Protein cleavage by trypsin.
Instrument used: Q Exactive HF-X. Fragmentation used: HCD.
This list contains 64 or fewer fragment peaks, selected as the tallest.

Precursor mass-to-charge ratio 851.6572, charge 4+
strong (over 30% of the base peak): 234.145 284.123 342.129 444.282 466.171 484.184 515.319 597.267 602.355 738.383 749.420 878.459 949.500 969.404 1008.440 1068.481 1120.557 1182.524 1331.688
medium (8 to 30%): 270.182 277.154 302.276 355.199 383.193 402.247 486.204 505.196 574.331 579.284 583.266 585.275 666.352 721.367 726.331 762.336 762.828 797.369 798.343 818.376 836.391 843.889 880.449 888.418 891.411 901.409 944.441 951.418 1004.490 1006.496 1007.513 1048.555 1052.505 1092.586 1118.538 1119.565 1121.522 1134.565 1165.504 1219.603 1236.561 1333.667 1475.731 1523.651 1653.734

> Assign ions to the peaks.
m/z 234.145: y2
m/z 444.282: y4
m/z 515.319: y5
m/z 602.355: y6
m/z 749.420: y7
m/z 878.459: y8
m/z 949.500: y9
m/z 1048.555: y10
m/z 1331.688: y13
m/z 666.352: y13^2
m/z 579.284: b6
m/z 726.331: b7
m/z 797.369: b8
m/z 969.404: b10
m/z 1068.481: b11
m/z 1182.524: b12
m/z 1523.651: b15
m/z 951.418: b10-H2O
m/z 1004.490: b11-CH4SO
m/z 1165.504: b12-NH3
m/z 277.154: internal YL
m/z 284.123: internal APD
m/z 342.129: internal PED
m/z 383.193: internal PDAV
m/z 505.196: internal PEDY

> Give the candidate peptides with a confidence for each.
FVGGFAM(ox)AGDVNPEDYLTTAPDAVAEFSAPISK (near certain)

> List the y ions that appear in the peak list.
y2, y4, y5, y6, y7, y8, y9, y10 and y13.

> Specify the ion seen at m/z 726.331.
m/z 726.331 is assigned as b7, that is, the first 7 residues (FVGGFAM), charge 1+.